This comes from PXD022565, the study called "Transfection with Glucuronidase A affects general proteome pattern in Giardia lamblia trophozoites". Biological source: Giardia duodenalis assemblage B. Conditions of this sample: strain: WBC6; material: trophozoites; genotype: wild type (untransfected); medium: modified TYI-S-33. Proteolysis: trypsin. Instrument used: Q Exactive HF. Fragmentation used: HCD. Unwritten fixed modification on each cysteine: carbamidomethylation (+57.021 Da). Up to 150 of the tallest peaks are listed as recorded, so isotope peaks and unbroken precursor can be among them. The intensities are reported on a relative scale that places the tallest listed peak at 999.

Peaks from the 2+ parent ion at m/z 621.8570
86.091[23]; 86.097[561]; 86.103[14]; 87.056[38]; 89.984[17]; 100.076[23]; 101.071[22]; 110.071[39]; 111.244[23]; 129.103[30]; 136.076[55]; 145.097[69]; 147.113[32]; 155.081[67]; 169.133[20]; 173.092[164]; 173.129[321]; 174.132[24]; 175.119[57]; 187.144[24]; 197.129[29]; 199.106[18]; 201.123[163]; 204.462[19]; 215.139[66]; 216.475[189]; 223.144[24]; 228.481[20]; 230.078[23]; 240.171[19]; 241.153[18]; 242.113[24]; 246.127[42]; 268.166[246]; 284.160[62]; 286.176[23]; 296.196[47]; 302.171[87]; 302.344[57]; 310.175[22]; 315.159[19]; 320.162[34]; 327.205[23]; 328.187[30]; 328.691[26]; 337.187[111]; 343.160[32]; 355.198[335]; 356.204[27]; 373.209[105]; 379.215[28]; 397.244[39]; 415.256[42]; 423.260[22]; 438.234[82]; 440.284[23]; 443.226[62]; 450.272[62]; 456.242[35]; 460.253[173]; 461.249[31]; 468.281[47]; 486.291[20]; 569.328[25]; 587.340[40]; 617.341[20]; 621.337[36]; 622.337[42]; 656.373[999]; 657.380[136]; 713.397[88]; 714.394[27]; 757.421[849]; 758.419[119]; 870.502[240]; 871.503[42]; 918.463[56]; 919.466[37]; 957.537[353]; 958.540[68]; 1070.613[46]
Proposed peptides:
1) ATLSITPVPTSR 99%
Theoretical neutral mass: 1241.6980 Da
Error: +1.2 ppm
Measured neutral mass: 1241.699 Da
Labelled peaks:
Imm-L/I	86.10
a2	145.10
b2-H2O	155.08
int. PV-CO	169.13
b2	173.09
int. LS-CO	173.13
int. LS-CO M+1	174.13
y1	175.12
int. TL-CO	187.14
int. PV	197.13
int. TP	199.11
int. LS	201.12
int. TL	215.14
b3-H2O	268.17
int. TLS-H2O	284.16
b3	286.18
int. TLS	302.17
b4-H2O	355.20
b4-H2O M+1	356.20
b4	373.21
y7++	379.22
int. TLSI	415.26
y4-NH3	443.23
y4	460.25
b5-H2O	468.28
b5	486.29
b6-H2O	569.33
b6	587.34
y6	656.37
y6 M+1	657.38
y7	757.42
y7 M+1	758.42
y8	870.50
y8 M+1	871.50
y9	957.54
y9 M+1	958.54
y10	1070.61